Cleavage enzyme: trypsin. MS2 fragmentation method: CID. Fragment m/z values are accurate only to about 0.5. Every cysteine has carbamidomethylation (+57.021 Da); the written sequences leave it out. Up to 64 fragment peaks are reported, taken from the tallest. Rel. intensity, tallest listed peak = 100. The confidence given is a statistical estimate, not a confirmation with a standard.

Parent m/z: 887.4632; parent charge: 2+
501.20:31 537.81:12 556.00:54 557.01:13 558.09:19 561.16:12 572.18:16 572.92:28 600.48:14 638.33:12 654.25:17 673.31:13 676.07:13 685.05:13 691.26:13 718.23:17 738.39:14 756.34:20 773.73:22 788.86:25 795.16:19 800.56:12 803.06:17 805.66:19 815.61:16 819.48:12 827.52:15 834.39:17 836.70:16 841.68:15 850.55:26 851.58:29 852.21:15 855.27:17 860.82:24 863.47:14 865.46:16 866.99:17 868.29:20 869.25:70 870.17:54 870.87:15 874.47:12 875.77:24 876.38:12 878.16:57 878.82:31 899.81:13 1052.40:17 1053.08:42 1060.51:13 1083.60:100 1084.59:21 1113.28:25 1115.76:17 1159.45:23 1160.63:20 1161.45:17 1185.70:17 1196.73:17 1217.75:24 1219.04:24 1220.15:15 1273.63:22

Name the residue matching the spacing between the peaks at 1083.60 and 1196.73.
A difference of 113.13 is observed; it matches leucine or isoleucine (L/I), residue mass 113.08.

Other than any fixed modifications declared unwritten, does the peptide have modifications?
No, none.

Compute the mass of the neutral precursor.
Mass (neutral) 1772.912 Da, computed as (m/z − 1.00728) × 2.

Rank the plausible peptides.
QGASSFLPVMALAPQEK, almost certain

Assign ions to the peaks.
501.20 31 y4
537.81 12 ?
556.00 54 ?
557.01 13 ?
558.09 19 ?
561.16 12 b6-NH3
572.18 16 y5
572.92 28 ?
600.48 14 ?
638.33 12 ?
654.25 17 ?
673.31 13 b7-H2O
676.07 13 ?
685.05 13 ?
691.26 13 b7
718.23 17 ?
738.39 14 y7-H2O
756.34 20 y7
773.73 22 ?
788.86 25 ?
795.16 19 ?
800.56 12 ?
803.06 17 ?
805.66 19 ?
815.61 16 ?
819.48 12 ?
827.52 15 ?
834.39 17 ?
836.70 16 ?
841.68 15 ?
850.55 26 ?
851.58 29 ?
852.21 15 ?
855.27 17 ?
860.82 24 ?
863.47 14 ?
865.46 16 ?
866.99 17 ?
868.29 20 ?
869.25 70 ?
870.17 54 ?
870.87 15 ?
874.47 12 ?
875.77 24 ?
876.38 12 ?
878.16 57 parent-H2O²⁺
878.82 31 ?
899.81 13 ?
1052.40 17 ?
1053.08 42 ?
1060.51 13 ?
1083.60 100 y10
1084.59 21 y10 13C
1113.28 25 ?
1115.76 17 ?
1159.45 23 ?
1160.63 20 ?
1161.45 17 ?
1185.70 17 ?
1196.73 17 y11
1217.75 24 ?
1219.04 24 ?
1220.15 15 ?
1273.63 22 b13

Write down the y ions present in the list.
y4, y5, y7, y10 and y11.

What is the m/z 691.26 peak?
The peak at m/z 691.26 is the ion b7, which here means the first 7 residues (QGASSFL), charge 1+.

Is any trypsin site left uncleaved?
Zero.